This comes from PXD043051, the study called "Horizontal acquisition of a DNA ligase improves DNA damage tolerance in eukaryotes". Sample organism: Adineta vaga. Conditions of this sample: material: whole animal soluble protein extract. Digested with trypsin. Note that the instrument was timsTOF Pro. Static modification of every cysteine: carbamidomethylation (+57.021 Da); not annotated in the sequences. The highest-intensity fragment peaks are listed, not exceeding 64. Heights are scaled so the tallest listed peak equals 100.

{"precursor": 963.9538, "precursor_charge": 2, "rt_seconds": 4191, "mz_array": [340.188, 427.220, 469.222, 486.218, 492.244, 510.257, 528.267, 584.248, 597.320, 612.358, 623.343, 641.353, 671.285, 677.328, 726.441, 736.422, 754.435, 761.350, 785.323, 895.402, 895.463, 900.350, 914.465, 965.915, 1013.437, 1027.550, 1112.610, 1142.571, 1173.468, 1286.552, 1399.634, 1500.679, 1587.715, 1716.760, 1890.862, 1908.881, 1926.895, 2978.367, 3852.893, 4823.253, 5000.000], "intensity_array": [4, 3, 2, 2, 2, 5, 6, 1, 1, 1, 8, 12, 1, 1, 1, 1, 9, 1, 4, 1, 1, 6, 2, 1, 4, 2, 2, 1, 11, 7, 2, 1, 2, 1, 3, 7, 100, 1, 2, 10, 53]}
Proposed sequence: PLESTIICIDNSDFM(ox)R, probability 99%
PTMs: oxidation on M15
Calculated monoisotopic mass: 1925.8863 Da
Precursor mass error: +3.5 ppm
Intensity explained: 68%
Cleavages seen: 12 of 15
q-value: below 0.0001
Neutral mass: 1925.893 Da
Peak assignments: 469.222 y3, 584.248 y4, 671.285 y5, 785.323 y6, 900.350 y7, 1013.437 y8, 1173.468 y9, 1286.552 y10, 1399.634 y11, 1500.679 y12, 1587.715 y13, 1716.760 y14, 340.188 b3, 427.220 b4, 528.267 b5, 641.353 b6, 754.435 b7, 914.465 b8, 1027.550 b9, 1142.571 b10, 510.257 b5-H2O, 623.343 b6-H2O, 736.422 b7-H2O, 726.441 a7, 1926.895 precursor